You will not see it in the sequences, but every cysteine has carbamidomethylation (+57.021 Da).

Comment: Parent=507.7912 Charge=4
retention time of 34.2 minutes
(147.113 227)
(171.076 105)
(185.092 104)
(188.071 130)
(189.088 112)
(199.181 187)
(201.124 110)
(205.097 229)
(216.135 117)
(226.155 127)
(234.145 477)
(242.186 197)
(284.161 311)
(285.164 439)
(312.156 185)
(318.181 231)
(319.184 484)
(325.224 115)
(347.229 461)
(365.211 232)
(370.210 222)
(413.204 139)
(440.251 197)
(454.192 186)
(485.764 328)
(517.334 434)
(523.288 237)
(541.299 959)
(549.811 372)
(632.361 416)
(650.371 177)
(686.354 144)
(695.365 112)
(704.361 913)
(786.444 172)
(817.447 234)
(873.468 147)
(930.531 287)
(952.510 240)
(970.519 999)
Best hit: KPVDTYLLKPSGPDGLLSK
Certainty: confident
Calculated mass: 2027.1303 Da | Mass error: +2.7 ppm | Share of listed intensity explained: 80% | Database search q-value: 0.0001 | Protein: Heparanase (Hpse, Q6YGZ1) | Protein positions: 465-483 | Taxon: Mus musculus | Order not shown by the fragments: K1-P2, G15-L16
Peak identities:
147.11: y1
185.09: internal PS
201.12: internal LS
216.14: y2-H2O
226.16: b2
234.15: y2
242.19: internal LK
312.16: internal PVD
325.22: b3
347.23: y3
365.21: y7^2
370.21: internal KPSG
413.20: internal PVDT
440.25: b4
454.19: internal PSGPD
485.76: y10^2
517.33: y5
523.29: b5-H2O
541.30: b5
549.81: y11^2
632.36: y6
650.37: b12^2
686.35: b6-H2O
704.36: b6
786.44: y8
817.45: b7
873.47: y9
930.53: b8
952.51: y10-H2O
970.52: y10

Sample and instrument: Sampled organism(s): Mus musculus. Conditions of this sample: strain: B16F10; material: cells; genotype: stable expression of TurboID-MFN2; extract: streptavidin pull-down of biotinylated proteins. Digestion was done with trypsin. Instrument and fragmentation method: Q Exactive, HCD.